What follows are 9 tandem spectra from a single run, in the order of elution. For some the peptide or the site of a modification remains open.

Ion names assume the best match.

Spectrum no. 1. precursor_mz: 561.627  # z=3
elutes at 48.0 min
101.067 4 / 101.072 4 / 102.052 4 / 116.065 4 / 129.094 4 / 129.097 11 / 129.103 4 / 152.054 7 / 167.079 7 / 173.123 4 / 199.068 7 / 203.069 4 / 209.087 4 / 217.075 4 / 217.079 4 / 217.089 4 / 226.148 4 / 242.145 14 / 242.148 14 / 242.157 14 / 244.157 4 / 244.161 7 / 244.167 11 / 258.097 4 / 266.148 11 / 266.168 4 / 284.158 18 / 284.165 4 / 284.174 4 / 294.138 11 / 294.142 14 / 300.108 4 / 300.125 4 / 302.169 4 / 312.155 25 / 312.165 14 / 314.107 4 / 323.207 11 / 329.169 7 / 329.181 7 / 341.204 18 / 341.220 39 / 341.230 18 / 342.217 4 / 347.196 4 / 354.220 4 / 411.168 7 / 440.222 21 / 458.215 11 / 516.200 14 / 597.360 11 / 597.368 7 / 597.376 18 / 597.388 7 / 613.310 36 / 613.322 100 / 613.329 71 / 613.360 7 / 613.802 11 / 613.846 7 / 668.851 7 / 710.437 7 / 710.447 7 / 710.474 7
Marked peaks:
ion	m/z
imm Q	101.072
y1-H2O	129.103
b2-H2O	199.068
b2	217.079
int(LGA)	242.148
y2	244.167
a3	302.169
b3-H2O	312.155
y3-H2O	323.207
int(SIQ)	329.181
y3	341.220
b4-H2O	440.222
b4	458.215
y6	597.368
y12^2	613.322
y13-NH3^2	668.851
y7	710.447
Peptide: ESIQPSDTDLGAKPPK - highly likely, 85%
PTMs: none; Matched intensity: 39%

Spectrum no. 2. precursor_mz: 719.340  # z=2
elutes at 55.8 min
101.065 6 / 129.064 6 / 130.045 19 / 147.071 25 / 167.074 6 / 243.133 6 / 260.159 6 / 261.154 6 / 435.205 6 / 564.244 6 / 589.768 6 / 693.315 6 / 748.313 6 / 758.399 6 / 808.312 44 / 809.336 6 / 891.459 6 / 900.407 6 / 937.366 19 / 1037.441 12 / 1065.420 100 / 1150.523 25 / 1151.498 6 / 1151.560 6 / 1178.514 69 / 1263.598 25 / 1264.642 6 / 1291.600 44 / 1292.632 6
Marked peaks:
ion	m/z
y2-NH3	243.133
y2	260.159
b3	435.205
b4	564.244
b9^2	589.768
b6	808.312
b7	937.366
b8	1065.420
b9	1178.514
a10	1263.598
b10	1291.600
Peptide: RYDEEDEQLLQ - almost certain, 99%
PTMs: none; Matched intensity: 66%; From protein: Eukaryotic translation initiation factor 3 subunit B (CHLRE_03g190100v5, A8IRV6); Organism: Chlamydomonas reinhardtii

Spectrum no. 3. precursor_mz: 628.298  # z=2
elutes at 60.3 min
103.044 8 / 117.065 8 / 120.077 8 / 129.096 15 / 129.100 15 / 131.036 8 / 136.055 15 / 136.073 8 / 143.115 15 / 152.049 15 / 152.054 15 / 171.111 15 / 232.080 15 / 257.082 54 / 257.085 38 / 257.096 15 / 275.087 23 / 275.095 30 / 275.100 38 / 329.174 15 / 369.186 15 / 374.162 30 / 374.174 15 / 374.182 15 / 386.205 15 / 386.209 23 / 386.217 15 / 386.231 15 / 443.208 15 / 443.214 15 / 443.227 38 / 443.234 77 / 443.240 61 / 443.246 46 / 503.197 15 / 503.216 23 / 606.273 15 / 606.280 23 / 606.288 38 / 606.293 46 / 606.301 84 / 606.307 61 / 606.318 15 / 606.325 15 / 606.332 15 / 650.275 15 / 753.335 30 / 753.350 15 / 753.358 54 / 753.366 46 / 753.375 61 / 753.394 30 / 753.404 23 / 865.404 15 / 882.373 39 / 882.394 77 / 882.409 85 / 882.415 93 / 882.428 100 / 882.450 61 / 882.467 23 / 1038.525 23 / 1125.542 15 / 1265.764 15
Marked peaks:
ion	m/z
imm Y	136.073
b3-H2O	257.085
b3	275.100
y3-NH3	369.186
b4	374.162
y3	386.217
y4	443.234
b5	503.216
y5	606.301
b6	650.275
y6	753.366
y7	882.409
y10	1125.542
Peptide: (carb)-SSGVEFYGPNR - highly likely, 90%
PTMs: carbamylation on the N-terminus; Matched intensity: 25%

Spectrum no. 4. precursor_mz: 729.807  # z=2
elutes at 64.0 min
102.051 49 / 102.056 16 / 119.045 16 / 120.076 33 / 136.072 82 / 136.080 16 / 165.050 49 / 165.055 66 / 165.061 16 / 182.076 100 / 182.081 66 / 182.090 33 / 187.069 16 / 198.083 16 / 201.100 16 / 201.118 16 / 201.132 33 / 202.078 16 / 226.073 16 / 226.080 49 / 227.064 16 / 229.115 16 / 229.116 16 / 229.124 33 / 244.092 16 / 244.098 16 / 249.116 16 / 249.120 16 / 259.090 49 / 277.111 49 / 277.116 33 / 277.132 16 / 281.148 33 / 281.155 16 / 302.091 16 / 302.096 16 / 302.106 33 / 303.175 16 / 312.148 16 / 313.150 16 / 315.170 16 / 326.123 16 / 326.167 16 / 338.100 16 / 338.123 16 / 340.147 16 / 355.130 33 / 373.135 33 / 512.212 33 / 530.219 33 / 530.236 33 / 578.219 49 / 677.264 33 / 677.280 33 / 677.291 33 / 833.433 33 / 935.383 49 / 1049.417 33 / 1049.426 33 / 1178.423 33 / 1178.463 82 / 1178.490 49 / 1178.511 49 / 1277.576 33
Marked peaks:
ion	m/z
imm E	102.056
y1	182.081
b2	229.116
y2	281.148
b5	530.219
b6	677.280
b9	1049.417
b10	1178.463
Peptide: VEDGEFEENEVY - highly likely, 85%
PTMs: none; Matched intensity: 16%; From protein: Peptidase M24 domain-containing protein (CHLRE_13g604650v5, A8JAW4); Organism: Chlamydomonas reinhardtii

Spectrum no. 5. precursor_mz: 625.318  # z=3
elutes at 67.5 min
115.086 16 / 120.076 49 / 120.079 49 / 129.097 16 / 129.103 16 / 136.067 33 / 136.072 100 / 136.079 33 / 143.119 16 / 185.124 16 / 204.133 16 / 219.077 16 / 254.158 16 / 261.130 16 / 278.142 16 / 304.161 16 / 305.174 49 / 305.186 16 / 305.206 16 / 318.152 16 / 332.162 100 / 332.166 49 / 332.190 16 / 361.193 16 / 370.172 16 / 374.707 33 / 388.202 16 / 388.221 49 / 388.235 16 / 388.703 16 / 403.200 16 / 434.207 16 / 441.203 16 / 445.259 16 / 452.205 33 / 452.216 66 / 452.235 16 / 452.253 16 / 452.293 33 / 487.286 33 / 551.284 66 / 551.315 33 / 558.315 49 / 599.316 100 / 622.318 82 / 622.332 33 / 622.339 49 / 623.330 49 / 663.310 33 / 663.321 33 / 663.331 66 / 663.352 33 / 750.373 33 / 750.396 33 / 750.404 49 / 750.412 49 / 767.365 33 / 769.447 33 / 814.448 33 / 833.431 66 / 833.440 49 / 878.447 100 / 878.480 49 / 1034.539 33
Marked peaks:
ion	m/z
y1-H2O	129.103
imm Y	136.079
y2	204.133
y3	305.186
y4-H2O	434.207
y4	452.216
y5-CH4SO	487.286
y5	551.284
y6	622.318
b6	663.321
y7	750.373
b8	833.431
y9	878.447
Peptide: LAMLAM(diox)LGYGAQAVM(ox)TGK - more likely than not, 65%; or LAM(diox)LAMLGYGAQAVM(ox)TGK - less likely, 20%

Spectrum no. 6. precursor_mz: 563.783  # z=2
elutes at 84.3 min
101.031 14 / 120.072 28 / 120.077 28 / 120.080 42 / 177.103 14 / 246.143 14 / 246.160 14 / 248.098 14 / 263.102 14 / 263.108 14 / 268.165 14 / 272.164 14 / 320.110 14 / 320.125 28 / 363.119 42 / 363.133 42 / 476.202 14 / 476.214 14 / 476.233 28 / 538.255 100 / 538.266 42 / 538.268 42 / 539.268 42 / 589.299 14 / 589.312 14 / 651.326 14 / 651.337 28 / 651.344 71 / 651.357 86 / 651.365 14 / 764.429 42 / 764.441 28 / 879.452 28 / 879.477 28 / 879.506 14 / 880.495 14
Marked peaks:
ion	m/z
imm F	120.080
y2	246.160
b2	248.098
b3	363.133
b4	476.214
y4	538.266
b5	589.299
y5	651.344
y6	764.429
y7	879.452
Peptide: (carb)-GFDLIYEAR - highly likely, 85%
PTMs: carbamylation on the N-terminus; Matched intensity: 31%; From protein: Oxygen-evolving enhancer protein 3, chloroplastic (PSBQ, P12852); Organism: Chlamydomonas reinhardtii

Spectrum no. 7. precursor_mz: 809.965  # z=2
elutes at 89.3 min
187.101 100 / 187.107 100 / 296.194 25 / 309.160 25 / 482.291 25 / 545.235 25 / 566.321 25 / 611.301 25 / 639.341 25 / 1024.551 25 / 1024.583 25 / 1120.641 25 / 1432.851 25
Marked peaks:
ion	m/z
b2	187.107
b9-NH3^2	482.291
y8	639.341
b15	1432.851
Peptide: SVVIVRQPTPGVGAAAP - about even, 60%

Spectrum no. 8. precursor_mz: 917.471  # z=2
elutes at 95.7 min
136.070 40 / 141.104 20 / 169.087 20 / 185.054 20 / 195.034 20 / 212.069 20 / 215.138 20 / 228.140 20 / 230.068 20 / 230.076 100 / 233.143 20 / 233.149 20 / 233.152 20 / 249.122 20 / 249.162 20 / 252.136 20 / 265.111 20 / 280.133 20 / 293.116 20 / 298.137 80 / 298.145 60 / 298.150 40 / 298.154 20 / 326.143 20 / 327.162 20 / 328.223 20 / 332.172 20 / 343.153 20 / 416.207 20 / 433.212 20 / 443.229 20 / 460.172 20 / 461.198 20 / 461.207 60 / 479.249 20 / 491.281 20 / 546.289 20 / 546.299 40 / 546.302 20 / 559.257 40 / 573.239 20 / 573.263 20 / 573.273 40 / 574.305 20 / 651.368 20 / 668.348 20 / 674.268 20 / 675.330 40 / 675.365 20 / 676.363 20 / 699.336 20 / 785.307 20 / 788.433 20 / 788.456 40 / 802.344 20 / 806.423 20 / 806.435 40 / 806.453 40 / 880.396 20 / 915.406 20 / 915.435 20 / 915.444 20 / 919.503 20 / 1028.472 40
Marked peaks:
ion	m/z
b2-H2O	212.069
y2-H2O	215.138
b2	230.076
y2	233.149
y3-H2O	328.223
y4-H2O	491.281
b6	674.268
int(PAEYLT)	675.330
b7-NH3	785.307
y7-H2O	788.433
y7	806.435
b8	915.406
y8	919.503
b9	1028.472
Peptide: DNIDTDQIIPAEYLTL - about even, 60%

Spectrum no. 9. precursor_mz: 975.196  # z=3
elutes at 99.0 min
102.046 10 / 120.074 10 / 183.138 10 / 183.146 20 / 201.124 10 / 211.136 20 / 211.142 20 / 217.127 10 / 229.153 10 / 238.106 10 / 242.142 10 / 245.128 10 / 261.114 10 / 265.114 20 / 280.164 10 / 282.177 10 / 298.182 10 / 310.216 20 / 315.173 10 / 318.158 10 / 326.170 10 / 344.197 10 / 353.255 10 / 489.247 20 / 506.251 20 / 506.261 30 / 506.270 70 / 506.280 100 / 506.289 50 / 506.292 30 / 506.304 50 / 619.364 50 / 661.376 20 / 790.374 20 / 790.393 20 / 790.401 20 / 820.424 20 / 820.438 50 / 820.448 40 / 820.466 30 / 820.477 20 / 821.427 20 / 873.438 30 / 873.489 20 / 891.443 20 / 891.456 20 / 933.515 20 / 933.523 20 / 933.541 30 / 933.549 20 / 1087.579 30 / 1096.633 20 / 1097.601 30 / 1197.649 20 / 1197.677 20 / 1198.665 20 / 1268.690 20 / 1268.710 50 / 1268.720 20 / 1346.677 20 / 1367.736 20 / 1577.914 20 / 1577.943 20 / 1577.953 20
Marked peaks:
ion	m/z
b2	245.128
int(PIV)	310.216
b3	344.197
y4-NH3	489.247
y4	506.270
y5	619.364
b7	790.374
y7	820.438
b8	891.443
y8	933.515
y10	1197.649
b13	1346.677
y12	1367.736
Peptide: PFVGM(ox)LETPVTSAPIVATYLSNLPAYR - highly likely, 90%
PTMs: oxidation on M5; Matched intensity: 24%; From protein: Photosystem I reaction center subunit XI, chloroplastic (CHLRE_12g486300v5, A8IL32); Organism: Chlamydomonas reinhardtii

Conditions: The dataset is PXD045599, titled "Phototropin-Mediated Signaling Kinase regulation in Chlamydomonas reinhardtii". Species sampled: Chlamydomonas reinhardtii. Cell lysis, methanol-chloroform precipitation, trypsin digestion, C18 cleanup, Fe-IMAC phosphopeptide enrichment, nanoUPLC C18 separation, TripleTOF 5600, label-free. Enzymatic digestion was performed using trypsin. Spectra from TripleTOF 5600.